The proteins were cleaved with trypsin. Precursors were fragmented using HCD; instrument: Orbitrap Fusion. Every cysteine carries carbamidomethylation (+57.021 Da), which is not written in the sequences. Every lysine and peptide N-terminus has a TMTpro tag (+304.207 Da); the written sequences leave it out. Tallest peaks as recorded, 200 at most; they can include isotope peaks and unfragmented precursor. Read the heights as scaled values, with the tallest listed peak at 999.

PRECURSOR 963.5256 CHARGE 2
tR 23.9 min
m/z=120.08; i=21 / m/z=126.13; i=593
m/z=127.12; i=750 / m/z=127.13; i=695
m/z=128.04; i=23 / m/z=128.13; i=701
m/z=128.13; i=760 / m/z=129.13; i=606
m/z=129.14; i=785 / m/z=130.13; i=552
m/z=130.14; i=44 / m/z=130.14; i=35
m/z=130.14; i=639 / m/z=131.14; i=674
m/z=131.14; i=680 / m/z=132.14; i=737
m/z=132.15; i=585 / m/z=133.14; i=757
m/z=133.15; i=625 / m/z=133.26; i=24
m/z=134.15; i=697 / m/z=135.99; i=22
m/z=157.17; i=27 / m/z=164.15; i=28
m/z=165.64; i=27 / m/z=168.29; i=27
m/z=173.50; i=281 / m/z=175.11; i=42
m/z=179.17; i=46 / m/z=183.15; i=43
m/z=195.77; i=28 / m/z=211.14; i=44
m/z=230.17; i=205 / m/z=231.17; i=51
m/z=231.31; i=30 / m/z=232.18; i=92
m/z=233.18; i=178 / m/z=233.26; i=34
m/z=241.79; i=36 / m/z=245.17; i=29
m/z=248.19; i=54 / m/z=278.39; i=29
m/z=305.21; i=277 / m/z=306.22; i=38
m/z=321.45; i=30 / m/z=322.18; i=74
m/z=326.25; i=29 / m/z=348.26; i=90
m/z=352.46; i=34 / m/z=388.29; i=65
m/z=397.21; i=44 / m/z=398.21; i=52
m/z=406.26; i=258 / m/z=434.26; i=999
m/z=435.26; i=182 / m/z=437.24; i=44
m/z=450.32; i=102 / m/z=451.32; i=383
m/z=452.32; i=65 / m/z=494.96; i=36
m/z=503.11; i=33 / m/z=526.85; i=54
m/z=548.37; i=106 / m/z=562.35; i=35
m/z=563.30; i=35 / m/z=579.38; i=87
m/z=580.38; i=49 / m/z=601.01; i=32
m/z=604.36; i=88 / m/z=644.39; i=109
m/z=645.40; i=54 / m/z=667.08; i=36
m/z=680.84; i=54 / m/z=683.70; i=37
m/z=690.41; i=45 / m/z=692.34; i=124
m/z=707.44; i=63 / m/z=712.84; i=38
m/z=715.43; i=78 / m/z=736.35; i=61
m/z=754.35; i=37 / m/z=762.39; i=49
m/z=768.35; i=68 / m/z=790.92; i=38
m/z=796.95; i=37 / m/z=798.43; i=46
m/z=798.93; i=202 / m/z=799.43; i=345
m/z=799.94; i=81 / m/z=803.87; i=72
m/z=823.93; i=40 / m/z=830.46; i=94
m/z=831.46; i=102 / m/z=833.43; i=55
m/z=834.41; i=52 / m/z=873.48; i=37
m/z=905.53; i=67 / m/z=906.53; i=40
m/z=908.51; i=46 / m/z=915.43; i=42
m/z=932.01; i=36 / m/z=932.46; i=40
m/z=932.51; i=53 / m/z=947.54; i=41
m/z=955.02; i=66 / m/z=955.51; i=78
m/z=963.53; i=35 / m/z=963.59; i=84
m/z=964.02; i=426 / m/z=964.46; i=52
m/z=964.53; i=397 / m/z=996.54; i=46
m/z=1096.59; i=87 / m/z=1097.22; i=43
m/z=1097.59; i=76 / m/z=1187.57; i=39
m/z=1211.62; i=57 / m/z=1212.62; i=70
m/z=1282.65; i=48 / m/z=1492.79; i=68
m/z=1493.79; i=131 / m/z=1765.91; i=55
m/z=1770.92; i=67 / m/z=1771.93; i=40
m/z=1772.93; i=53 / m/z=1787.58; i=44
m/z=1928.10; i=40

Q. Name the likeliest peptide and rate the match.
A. EPLADTSSNQQK (confident, 99%)

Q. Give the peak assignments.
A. [(126.13, "reporter"), (127.12, "reporter"), (127.13, "reporter"), (128.13, "reporter"), (128.13, "reporter"), (129.13, "reporter"), (129.14, "reporter"), (130.13, "reporter"), (130.14, "reporter"), (130.14, "reporter"), (130.14, "reporter"), (131.14, "reporter"), (131.14, "reporter"), (132.14, "reporter"), (132.15, "reporter"), (133.14, "reporter"), (133.15, "reporter"), (134.15, "reporter"), (305.21, "whole tag"), (306.22, "whole tag isotope"), (397.21, "PLAD internal"), (406.26, "a1"), (434.26, "b1"), (435.26, "b1 isotope"), (451.32, "y1"), (452.32, "y1 isotope"), (562.35, "y2-NH3"), (579.38, "y2"), (580.38, "y2 isotope"), (644.39, "b3"), (645.40, "b3 isotope"), (690.41, "y3-NH3"), (707.44, "y3"), (715.43, "b4"), (830.46, "b5"), (908.51, "y5"), (955.02, "prec-NH3++"), (955.51, "prec-NH3++ isotope"), (963.53, "prec++"), (1096.59, "y7"), (1097.59, "y7 isotope"), (1211.62, "y8"), (1212.62, "y8 isotope"), (1282.65, "y9"), (1492.79, "y11")]

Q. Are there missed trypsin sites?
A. Zero missed sites.

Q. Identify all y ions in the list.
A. y1, y2, y3, y5, y7, y8, y9 and y11.

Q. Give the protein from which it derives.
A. YLP motif-containing protein 1 (Ylpm1, A0A0G2JYQ3), residues 849 to 860.

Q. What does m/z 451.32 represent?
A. The peak at m/z 451.32 is assigned to y1, which represents the last residue (K), charge 1+.